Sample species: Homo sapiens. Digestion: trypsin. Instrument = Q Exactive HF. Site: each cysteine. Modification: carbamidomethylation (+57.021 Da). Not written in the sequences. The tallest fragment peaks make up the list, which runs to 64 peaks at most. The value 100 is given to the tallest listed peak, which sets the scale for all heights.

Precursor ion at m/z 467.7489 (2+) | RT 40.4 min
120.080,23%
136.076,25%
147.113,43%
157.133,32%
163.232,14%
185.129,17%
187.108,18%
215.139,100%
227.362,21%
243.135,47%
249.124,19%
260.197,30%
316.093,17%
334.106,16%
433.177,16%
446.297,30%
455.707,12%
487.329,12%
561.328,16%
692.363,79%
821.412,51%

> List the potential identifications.
LEMDSVLK
Confidence in the match: 99%

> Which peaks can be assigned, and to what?
147.113 is y1 | 260.197 is y2 | 446.297 is y4 | 561.328 is y5 | 692.363 is y6 | 821.412 is y7 | 243.135 is b2 | 215.139 is a2 | 187.108 is internal-SV | 334.106 is internal-MDS | 433.177 is internal-MDSV

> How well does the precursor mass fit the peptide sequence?
Calculated m/z: 467.7493; error: -0.9 ppm.

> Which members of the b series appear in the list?
b2.

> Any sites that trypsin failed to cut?
No missed sites.